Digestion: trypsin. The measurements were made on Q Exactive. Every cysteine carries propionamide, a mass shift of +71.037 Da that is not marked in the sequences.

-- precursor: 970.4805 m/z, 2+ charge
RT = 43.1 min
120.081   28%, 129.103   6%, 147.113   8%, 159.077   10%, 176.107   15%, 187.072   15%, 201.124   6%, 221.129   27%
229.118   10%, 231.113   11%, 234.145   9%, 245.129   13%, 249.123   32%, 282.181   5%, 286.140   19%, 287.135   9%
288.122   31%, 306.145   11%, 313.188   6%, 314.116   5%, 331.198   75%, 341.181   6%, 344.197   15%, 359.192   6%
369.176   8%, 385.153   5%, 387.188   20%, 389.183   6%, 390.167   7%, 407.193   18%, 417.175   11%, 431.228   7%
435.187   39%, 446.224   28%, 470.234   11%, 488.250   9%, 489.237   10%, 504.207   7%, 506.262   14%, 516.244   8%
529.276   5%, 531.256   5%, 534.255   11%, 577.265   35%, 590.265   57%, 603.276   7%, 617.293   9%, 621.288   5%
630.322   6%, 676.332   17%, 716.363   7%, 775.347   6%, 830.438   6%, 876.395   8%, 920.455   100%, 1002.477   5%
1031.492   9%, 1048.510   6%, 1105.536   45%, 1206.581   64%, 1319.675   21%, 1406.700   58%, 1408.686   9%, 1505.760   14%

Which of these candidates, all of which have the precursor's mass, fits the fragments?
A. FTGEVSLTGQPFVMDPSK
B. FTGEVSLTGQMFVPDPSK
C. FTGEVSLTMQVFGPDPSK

Answer A: FTGEVSLTGQPFVMDPSK. A count of matched b and y ions gives 18 for A, 16 for B and 14 for C.

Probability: 99%
Assignments: 120.081 [Imm-F] | 129.103 [y1-H2O] | 147.113 [y1] | 159.077 [int(TG)] | 187.072 [int(GE)] | 201.124 [int(SL)] | 221.129 [a2] | 229.118 [int(EV)] | 231.113 [b2-H2O] | 234.145 [y2] | 245.129 [int(PF)] | 249.123 [b2] | 286.140 [int(GEV)] | 287.135 [int(TGQ)] | 306.145 [b3] | 313.188 [y3-H2O] | 331.198 [y3] | 344.197 [int(PFV)] | 359.192 [int(SLTG)] | 387.188 [int(TGEV)] | 407.193 [a4] | 417.175 [b4-H2O] | 435.187 [b4] | 446.224 [y4] | 506.262 [a5] | 516.244 [b5-H2O] | 534.255 [b5] | 577.265 [y5] | 590.265 [int(PFVMD)] | 603.276 [b6-H2O] | 621.288 [b6] | 676.332 [y6] | 716.363 [b7-H2O] | 920.455 [y8] | 1031.492 [y9-NH3] | 1048.510 [y9] | 1105.536 [y10] | 1206.581 [y11] | 1319.675 [y12] | 1406.700 [y13] | 1505.760 [y14]